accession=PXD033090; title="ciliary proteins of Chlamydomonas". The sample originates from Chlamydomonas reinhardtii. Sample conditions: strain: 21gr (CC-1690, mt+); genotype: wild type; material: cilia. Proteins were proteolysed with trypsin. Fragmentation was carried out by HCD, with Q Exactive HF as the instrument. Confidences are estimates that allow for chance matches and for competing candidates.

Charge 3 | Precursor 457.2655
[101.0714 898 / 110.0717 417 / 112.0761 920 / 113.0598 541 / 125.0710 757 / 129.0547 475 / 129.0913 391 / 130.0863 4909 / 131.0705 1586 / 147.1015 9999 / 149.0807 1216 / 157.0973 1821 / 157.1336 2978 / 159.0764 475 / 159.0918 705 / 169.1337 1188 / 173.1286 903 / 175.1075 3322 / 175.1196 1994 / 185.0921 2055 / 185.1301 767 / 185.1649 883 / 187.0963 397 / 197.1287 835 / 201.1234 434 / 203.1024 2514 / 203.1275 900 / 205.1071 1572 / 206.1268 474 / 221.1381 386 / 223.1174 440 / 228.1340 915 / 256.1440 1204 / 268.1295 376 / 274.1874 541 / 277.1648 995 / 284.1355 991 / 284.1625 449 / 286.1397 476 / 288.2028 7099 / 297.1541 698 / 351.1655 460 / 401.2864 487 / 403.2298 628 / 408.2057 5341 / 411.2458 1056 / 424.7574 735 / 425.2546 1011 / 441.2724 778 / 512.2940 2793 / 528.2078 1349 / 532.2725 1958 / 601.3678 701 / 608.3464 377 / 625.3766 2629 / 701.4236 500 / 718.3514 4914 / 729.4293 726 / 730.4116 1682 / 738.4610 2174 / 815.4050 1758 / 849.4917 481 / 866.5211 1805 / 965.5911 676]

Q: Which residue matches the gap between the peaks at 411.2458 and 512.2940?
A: The gap amounts to 101.0482; the matching residue is threonine (T) at residue mass 101.0477.

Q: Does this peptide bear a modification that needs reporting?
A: No reportable modification.

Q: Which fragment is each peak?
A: 175.1196 is y1, 274.1874 is y2, 411.2458 is y3, 206.1268 is y3^2+, 512.2940 is y4, 625.3766 is y5, 738.4610 is y6, 866.5211 is y7, 965.5911 is y8, 203.1024 is b2, 608.3464 is y5-NH3, 849.4917 is y7-NH3, 424.7574 is y7-H2O^2+, 425.2546 is y7-NH3^2+, 185.0921 is b2-H2O, 286.1397 is b3-H2O, 175.1075 is a2, 101.0714 is imm(Q), 110.0717 is imm(H)

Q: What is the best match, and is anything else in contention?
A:
1. TTTTVQILTHVR [99%]
Apparently also in the isolation window: VPWEDLR [z=2] - 197.1287 is b2, 288.2028 is y2, 403.2298 is y3, 532.2725 is y4, 718.3514 is y5, 815.4050 is y6